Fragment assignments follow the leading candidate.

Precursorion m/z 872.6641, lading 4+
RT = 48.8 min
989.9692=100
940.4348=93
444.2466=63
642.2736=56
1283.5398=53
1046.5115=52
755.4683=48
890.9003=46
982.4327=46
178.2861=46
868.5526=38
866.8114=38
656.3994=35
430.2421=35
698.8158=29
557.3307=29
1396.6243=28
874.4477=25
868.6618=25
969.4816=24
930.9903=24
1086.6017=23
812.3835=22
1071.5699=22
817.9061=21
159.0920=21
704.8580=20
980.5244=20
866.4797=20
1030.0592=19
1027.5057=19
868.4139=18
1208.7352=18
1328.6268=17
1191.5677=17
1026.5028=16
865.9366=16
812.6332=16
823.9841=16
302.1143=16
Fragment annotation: 159.0920 [W immonium], 302.1143 [int WD], 430.2421 [y4], 642.2736 [b10 2+], 698.8158 [b11 2+], 868.4139 [parent-NH3 4+], 868.6618 [parent-NH3 4+ 13C], 890.9003 [y15 2+], 940.4348 [y16 2+], 982.4327 [b8], 989.9692 [y17 2+], 1046.5115 [y18 2+], 1191.5677 [y10], 1283.5398 [b10], 1328.6268 [y11], 1396.6243 [b11]
ID: LEHLC(cam)EAEWDLLVVDEAHHLVW(diox)SEDAPSR [35%]
Measured neutral mass: 3486.627 Da

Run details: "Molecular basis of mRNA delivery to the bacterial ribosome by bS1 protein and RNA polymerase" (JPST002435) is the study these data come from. Species: Escherichia coli. Sample details: fraction: peptide SEC fraction 6. The proteins underwent trypsin digestion. Precursors were fragmented using HCD; instrument: Orbitrap Fusion Lumos.